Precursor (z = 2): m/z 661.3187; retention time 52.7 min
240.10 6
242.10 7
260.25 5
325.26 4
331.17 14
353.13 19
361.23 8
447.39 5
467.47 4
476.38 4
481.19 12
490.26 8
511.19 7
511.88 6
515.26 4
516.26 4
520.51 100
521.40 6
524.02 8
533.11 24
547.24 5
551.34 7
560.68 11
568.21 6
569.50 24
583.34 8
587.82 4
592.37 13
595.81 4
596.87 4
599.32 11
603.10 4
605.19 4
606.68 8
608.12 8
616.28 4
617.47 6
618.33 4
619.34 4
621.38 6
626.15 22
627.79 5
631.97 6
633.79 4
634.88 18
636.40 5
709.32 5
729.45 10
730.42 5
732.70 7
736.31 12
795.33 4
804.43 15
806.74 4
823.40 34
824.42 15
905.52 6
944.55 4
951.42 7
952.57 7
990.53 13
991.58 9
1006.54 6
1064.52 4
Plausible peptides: {"EQLQSDMETLK": 0.99}
Chemical formula: C54H92N14O22S | Matched intensity: 30% | Bonds covered: 8 of 10 | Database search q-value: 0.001 | Source protein: Protein Daple (CCDC88C, Q9P219) | Measured neutral mass: 1320.623 Da
Fragment assignments: 240.10 is b2-H2O, 242.10 is y2-H2O, 260.25 is y2, 353.13 is b3-H2O, 361.23 is y3, 481.19 is b4-H2O, 490.26 is y4, 533.11 is y9 2+, 568.21 is b5-H2O, 621.38 is y5, 736.31 is y6, 804.43 is a7, 823.40 is y7, 824.42 is y7 isotope, 951.42 is y8, 1064.52 is y9

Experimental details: Organism of origin: Homo sapiens. Recorded for this sample: strain: 38HK (HPV38 E6/E7-transformed keratinocytes); material: nuclear protein extract; extract: tandem affinity purification (IgG then calmodulin). The protein sample was treated with trypsin for digestion. The mass spectrometer used was LTQ Orbitrap Elite, with CID as the fragmentation method. The fragment scans are low resolution (about ±0.5 m/z).